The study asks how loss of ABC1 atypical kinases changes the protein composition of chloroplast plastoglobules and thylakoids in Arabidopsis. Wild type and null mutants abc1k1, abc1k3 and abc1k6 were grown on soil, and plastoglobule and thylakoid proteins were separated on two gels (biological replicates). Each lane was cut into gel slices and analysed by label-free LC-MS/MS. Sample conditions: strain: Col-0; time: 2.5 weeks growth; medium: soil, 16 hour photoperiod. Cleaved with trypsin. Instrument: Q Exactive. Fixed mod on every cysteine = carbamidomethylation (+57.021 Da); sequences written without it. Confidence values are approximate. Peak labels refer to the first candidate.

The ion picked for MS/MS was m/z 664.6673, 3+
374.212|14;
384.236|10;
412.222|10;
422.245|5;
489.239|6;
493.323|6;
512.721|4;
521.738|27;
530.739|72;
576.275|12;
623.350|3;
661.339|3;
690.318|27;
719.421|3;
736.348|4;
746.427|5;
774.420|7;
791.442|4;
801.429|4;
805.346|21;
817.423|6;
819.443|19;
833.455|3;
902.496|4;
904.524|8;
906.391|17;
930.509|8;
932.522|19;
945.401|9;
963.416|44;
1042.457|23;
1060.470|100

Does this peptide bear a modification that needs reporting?
No, there is none to report.

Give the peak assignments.
374.212 y(3) +QAR | 489.239 y(4) +D | 576.275 y(5) +S | 690.318 y(6) +N | 805.346 y(7) +D | 906.391 y(8) +T | 963.416 y(9) +G | 1060.470 y(10) +P | 530.739 y(10) 2+ | 736.348 y(15) 2+ | 819.443 b(10) | 932.522 b(11) +L | 945.401 y(9)-H2O | 1042.457 y(10)-H2O | 521.738 y(10)-H2O 2+ | 801.429 b(10)-H2O | 791.442 a(10) | 904.524 a(11) | 412.222 internal PSGGL

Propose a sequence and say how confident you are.
1) VGGPPLPSGGLPGTDNSDQAR [0.99]